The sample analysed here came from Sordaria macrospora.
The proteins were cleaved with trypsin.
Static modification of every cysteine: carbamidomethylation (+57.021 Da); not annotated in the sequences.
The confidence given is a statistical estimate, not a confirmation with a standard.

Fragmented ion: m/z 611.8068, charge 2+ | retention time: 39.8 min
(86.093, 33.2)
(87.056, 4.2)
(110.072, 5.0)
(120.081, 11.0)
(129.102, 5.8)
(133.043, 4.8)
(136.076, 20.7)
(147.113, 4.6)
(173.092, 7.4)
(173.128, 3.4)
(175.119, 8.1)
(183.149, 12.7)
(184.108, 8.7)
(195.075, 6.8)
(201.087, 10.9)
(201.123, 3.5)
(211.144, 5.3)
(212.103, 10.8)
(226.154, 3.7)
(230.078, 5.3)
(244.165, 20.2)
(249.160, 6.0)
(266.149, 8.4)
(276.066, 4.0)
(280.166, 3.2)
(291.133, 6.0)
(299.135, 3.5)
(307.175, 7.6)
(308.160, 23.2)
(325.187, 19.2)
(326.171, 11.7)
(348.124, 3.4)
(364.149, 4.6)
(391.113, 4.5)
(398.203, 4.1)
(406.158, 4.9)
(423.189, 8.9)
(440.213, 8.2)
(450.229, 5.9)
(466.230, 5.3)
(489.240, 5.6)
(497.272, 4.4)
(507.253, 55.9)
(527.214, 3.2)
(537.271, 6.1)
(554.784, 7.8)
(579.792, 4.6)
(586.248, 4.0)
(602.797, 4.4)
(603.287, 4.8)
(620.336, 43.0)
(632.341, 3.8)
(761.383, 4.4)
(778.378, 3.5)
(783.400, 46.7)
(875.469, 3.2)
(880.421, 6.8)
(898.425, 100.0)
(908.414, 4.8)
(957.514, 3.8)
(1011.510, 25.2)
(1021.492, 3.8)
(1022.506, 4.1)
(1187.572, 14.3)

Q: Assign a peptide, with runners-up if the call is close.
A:
- NPIDYLGSSTR	0.99

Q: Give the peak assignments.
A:
  175.119 y1
  450.229 y4
  507.253 y5
  620.336 y6
  783.400 y7
  898.425 y8
  1011.510 y9
  554.784 y10^2+
  212.103 b2
  325.187 b3
  440.213 b4
  489.240 y5-H2O
  880.421 y8-H2O
  195.075 b2-NH3
  307.175 b3-H2O
  308.160 b3-NH3
  423.189 b4-NH3
  586.248 b5-NH3
  87.056 a1
  184.108 a2
  602.797 parent-H2O^2+
  183.149 int. PI-CO
  211.144 int. PI
  326.171 int. PID
  136.076 immonium Y

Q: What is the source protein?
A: E3 ubiquitin-protein ligase listerin (SMACR_04659, A0A8S8ZRZ2), residues 1584 to 1594.

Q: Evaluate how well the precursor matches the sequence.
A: Against the calculated m/z of 611.8068, the error is +0.1 ppm.